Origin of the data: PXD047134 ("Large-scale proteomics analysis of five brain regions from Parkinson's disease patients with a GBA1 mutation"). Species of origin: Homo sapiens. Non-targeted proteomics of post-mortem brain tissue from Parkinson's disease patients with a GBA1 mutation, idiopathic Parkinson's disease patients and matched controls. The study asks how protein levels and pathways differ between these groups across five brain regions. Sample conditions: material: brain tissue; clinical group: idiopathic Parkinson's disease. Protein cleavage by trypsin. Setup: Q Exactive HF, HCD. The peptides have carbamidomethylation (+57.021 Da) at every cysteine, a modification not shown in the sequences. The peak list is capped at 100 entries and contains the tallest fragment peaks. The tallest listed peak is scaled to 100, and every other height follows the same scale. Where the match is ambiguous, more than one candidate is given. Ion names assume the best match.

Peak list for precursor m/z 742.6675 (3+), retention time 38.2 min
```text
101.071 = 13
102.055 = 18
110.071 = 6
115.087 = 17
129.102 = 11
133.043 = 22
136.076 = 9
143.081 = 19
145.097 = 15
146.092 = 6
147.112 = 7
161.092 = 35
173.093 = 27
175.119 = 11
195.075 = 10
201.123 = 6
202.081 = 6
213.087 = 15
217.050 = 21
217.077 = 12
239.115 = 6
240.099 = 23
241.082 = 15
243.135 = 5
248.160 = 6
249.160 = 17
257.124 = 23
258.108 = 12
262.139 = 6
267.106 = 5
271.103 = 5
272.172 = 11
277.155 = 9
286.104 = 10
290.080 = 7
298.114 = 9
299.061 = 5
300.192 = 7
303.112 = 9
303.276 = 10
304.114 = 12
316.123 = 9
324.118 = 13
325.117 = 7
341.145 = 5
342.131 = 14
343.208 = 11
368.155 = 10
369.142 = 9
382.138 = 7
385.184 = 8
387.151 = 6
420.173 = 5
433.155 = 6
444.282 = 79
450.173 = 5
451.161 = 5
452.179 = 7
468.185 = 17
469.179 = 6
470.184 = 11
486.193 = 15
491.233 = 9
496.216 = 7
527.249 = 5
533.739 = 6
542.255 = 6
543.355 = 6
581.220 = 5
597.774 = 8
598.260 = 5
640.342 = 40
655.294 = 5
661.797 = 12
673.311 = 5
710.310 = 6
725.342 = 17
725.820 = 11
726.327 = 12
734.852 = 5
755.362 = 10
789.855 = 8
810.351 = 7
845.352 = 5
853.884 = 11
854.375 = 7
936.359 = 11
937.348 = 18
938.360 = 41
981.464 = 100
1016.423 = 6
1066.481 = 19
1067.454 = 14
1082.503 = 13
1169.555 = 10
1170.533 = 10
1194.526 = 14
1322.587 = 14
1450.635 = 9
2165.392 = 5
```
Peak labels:
y2 +AA 161.09
y3 +T 262.14
b2 +AA 143.08
b3 +C 303.11
b7 810.35
b9 +QQ 1066.48
b9^2 533.74
b10 +Q 1194.53
b10^2 597.77
b11 +Q 1322.59
b11^2 661.80
b12 +Q 1450.64
b12^2 725.82
b13^2 +Q 789.86
b14^2 +Q 853.88
b6-H2O 655.29
a2 115.09
imm. Q 101.07
imm. E 102.06
imm. H 110.07
imm. C(cam) 133.04
b12^2 13C 726.33
Candidate: AACEQLHQQQQQQQEETAA (99%)
Formula: C88H140N30O36S
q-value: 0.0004
Protein's organism: Homo sapiens
Measured neutral mass: 2224.981 Da
Specificity: one end was not made by the enzyme
Residues the ladder does not order: E4-H7